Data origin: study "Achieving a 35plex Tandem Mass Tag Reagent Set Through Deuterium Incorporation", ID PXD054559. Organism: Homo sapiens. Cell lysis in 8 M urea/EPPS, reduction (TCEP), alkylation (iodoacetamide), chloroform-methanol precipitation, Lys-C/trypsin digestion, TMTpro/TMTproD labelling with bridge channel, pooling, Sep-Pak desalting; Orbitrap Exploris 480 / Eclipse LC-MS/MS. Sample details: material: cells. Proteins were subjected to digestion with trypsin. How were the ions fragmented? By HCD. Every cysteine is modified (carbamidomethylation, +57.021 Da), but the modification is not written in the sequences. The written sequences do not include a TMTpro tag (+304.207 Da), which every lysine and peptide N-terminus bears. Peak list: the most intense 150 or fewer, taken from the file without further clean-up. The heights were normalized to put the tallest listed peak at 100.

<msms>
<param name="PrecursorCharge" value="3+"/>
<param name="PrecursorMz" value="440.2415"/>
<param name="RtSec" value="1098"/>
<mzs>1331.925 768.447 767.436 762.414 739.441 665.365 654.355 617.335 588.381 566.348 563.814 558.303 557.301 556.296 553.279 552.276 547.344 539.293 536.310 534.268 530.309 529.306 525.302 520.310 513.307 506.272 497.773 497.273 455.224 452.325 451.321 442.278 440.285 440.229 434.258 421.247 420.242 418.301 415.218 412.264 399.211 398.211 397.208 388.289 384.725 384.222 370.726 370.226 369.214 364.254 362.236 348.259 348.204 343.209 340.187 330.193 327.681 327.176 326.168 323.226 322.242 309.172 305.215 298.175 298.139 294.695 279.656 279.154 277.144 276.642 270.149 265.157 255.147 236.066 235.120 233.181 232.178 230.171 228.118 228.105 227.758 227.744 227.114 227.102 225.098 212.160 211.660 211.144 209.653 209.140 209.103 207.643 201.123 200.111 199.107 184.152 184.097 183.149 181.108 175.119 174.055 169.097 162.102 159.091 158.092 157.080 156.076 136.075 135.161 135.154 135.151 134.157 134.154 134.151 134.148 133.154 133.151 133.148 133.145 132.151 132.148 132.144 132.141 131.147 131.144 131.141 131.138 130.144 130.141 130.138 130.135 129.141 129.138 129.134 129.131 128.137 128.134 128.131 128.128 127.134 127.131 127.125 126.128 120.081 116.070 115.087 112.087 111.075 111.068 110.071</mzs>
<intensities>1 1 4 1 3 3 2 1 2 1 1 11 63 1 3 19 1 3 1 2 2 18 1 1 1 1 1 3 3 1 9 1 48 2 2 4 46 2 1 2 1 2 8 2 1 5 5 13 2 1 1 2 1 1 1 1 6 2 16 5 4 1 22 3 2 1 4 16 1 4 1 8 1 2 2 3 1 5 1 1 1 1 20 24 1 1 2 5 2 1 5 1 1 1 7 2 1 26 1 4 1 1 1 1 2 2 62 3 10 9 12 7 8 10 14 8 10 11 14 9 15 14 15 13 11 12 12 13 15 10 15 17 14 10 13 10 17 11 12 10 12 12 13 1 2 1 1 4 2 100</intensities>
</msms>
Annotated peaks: 156.076 -> y1+, 227.114 -> y2+, 455.224 -> y4+, 552.276 -> y5+, 276.642 -> y5++, 665.365 -> y6+, 762.414 -> y7+, 420.242 -> b1+, 557.301 -> b2+, 279.154 -> b2++, 654.355 -> b3+, 327.681 -> b3++, 767.436 -> b4+, 384.222 -> b4++, 497.273 -> b6++, 209.103 -> y2-H2O+, 534.268 -> y5-H2O+, 539.293 -> b2-H2O+, 270.149 -> b2-H2O++, 529.306 -> a2+, 739.441 -> a4+, 183.149 -> int PL-CO, 199.107 -> int PE-CO, 211.144 -> int PL, 227.102 -> int PE, 235.120 -> int HP, 340.187 -> int LPE, 348.204 -> int HPL, 397.208 -> int PEVA, 536.310 -> int PLPEV, 110.071 -> imm(H), 305.215 -> tag ion, 126.128 -> reporter ion, 127.125 -> reporter ion, 127.131 -> reporter ion, 127.134 -> reporter ion, 128.128 -> reporter ion, 128.131 -> reporter ion, 128.134 -> reporter ion, 128.137 -> reporter ion, 129.131 -> reporter ion, 129.134 -> reporter ion, 129.138 -> reporter ion, 129.141 -> reporter ion, 130.135 -> reporter ion, 130.138 -> reporter ion, 130.141 -> reporter ion, 130.144 -> reporter ion, 131.138 -> reporter ion, 131.141 -> reporter ion, 131.144 -> reporter ion, 131.147 -> reporter ion, 132.141 -> reporter ion, 132.144 -> reporter ion, 132.148 -> reporter ion, 132.151 -> reporter ion, 133.145 -> reporter ion, 133.148 -> reporter ion, 133.151 -> reporter ion, 133.154 -> reporter ion, 134.148 -> reporter ion, 134.151 -> reporter ion, 134.154 -> reporter ion, 134.157 -> reporter ion, 135.151 -> reporter ion, 135.154 -> reporter ion, 135.161 -> reporter ion, 111.075 -> imm(H) isotope, 157.080 -> y1+ isotope, 184.152 -> int PL-CO isotope, 200.111 -> int PE-CO isotope, 277.144 -> y5++ isotope, 279.656 -> b2++ isotope, 384.725 -> b4++ isotope, 398.211 -> int PEVA isotope, 399.211 -> int PEVA 2nd isotope, 421.247 -> b1+ isotope, 497.773 -> b6++ isotope, 530.309 -> a2+ isotope, 553.279 -> y5+ isotope, 558.303 -> b2+ isotope, 768.447 -> b4+ isotope
Peptide matches:
1. DHPLPEVAH: 0.99
Modifications: only the fixed ones
Elemental formula: C53[13C]7H92N14[15N]2O17
Matched intensity: 83%
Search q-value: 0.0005
Protein's organism: Homo sapiens
Precursor neutral mass: 1317.703 Da
Cleavage: one end was not made by the enzyme
Stretches of unproven order: none